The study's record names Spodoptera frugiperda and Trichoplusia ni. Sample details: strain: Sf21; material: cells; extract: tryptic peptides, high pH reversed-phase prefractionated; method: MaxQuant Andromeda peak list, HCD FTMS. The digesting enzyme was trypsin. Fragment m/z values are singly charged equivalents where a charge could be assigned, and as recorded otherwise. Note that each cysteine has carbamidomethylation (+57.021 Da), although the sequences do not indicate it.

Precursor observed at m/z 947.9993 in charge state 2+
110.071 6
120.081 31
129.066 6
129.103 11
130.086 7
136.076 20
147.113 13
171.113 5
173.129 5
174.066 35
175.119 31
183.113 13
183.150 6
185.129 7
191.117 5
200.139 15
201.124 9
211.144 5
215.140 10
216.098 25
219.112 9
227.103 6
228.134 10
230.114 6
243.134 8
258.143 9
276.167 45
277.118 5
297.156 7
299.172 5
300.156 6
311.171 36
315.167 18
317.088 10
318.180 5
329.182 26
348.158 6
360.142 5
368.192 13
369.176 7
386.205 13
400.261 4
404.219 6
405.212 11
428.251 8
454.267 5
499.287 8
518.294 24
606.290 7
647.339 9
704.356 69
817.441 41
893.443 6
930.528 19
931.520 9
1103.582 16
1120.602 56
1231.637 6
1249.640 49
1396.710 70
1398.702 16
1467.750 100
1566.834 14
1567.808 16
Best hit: LSQVAFEW(kyn)LIGEIETR (90%)
PTMs: oxidation to kynurenine on W8
Formula: C86H135N21O27
Calculated mass: 1893.9836 Da
Error: +0.2 ppm
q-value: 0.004
Taxon: Spodoptera frugiperda
Order taken from the database: L1-S2
Assigned peaks: 175.119 is y1, 276.167 is y2, 405.212 is y3, 518.294 is y4, 647.339 is y5, 704.356 is y6, 817.441 is y7, 930.528 is y8, 1120.602 is y9, 1249.640 is y10, 1396.710 is y11, 1467.750 is y12, 201.124 is b2, 329.182 is b3, 428.251 is b4, 499.287 is b5, 1103.582 is y9-NH3, 183.113 is b2-H2O, 311.171 is b3-H2O, 1231.637 is b11-NH3, 173.129 is a2, 171.113 is internal VA, 191.117 is internal AF-CO, 200.139 is internal QV-CO, 215.140 is internal EI-CO, 216.098 is internal SQ, 219.112 is internal AF, 228.134 is internal QV, 243.134 is internal EI, 277.118 is internal FE, 297.156 is internal SQV-H2O, 299.172 is internal QVA, 300.156 is internal IGE, 315.167 is internal SQV, 318.180 is internal VAF, 348.158 is internal AFE, 386.205 is internal SQVA, 120.081 is immonium F